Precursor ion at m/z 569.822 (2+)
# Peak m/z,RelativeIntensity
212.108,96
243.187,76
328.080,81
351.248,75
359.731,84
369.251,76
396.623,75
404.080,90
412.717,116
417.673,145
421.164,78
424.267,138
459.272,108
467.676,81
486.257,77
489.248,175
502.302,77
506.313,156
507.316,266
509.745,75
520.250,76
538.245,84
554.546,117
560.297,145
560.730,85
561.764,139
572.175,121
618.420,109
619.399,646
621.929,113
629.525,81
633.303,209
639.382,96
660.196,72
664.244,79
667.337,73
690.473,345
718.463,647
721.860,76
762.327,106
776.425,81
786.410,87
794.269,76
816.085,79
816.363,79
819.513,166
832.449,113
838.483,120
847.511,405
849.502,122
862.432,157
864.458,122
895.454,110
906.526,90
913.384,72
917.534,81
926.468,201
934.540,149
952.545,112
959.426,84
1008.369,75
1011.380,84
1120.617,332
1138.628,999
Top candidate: RLVHLVESW 99%
Chemical formula: C53H83N15O13
Theoretical neutral mass: 1137.6295 Da
Intensity explained: 46%
Backbone bonds with an ion: 6 of 8
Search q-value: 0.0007
Precursor neutral mass: 1137.629 Da
Residues the ladder does not order: R1-V3
Ions assigned: b3-H2O+ = 351.248 | b6++ = 359.731 | b3+ = 369.251 | y3+ = 421.164 | b7++ = 424.267 | b8-NH3++ = 459.272 | b4+ = 506.313 | y4+ = 520.250 | b5+ = 619.399 | y5+ = 633.303 | a6+ = 690.473 | b6+ = 718.463 | a7+ = 819.513 | b7+ = 847.511 | b8-NH3+ = 917.534 | b8+ = 934.540 | precursor+ = 1138.628

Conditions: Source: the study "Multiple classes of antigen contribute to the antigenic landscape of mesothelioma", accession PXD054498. organism=Homo sapiens. Prep note: protease digestion skipped. Spectrometer: Bruker Daltonics timsTOF series.